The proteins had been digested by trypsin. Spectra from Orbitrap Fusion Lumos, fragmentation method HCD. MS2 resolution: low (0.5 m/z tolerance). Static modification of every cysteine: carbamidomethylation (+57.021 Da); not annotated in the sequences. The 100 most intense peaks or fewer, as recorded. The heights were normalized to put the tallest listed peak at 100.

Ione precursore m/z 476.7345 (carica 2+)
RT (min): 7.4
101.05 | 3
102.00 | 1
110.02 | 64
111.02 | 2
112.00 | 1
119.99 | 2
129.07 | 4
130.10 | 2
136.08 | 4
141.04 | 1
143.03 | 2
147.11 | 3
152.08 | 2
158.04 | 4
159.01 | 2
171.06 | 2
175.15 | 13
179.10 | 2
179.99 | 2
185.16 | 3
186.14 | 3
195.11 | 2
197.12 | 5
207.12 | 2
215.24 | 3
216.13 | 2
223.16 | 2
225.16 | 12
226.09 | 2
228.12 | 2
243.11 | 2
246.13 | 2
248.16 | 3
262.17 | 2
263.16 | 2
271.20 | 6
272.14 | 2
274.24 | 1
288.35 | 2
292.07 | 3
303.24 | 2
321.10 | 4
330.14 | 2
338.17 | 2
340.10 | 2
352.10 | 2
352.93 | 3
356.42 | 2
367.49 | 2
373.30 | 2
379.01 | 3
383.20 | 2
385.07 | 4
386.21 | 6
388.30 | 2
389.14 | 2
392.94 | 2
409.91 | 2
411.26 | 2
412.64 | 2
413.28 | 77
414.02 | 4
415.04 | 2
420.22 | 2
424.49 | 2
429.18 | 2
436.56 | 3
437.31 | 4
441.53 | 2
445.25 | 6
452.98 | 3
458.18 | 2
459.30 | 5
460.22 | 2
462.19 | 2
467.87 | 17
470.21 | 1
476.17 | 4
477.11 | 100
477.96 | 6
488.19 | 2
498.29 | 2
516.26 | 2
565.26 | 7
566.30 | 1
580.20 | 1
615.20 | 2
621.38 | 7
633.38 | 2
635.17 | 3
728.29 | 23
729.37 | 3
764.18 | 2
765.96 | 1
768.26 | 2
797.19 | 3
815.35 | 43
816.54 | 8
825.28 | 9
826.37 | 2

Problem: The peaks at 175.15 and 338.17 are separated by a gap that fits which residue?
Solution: The gap equals 163.02 and corresponds to tyrosine (Y), which has a residue mass of 163.06.

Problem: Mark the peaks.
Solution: y1 +R (175.15), y2 +Y (338.17), y3 +V (437.31), y4 +Q (565.26), y5 +Y (728.29), y6 +S (815.35), b2 +HS (225.16), b3 +Y (388.30), b4 +Q (516.26), b5 +V (615.20), b2-H2O (207.12), b4-H2O (498.29), a2 (197.12), precursor-H2O^2 (467.87), imm. Y (136.08), y4 isotope (566.30), y5 isotope (729.37), y6 isotope (816.54)

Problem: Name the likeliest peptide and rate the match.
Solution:
1. HSYQVYR | 0.99

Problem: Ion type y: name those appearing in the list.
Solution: y1, y2, y3, y4, y5 and y6.

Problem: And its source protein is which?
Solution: Neuroepithelial cell-transforming gene 1 protein (NET1, Q7Z628, Homo sapiens), residues 422 to 428.

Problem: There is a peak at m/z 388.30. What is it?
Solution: You are looking at b3 at m/z 388.30, which corresponds to the first 3 residues (HSY), charge 1+.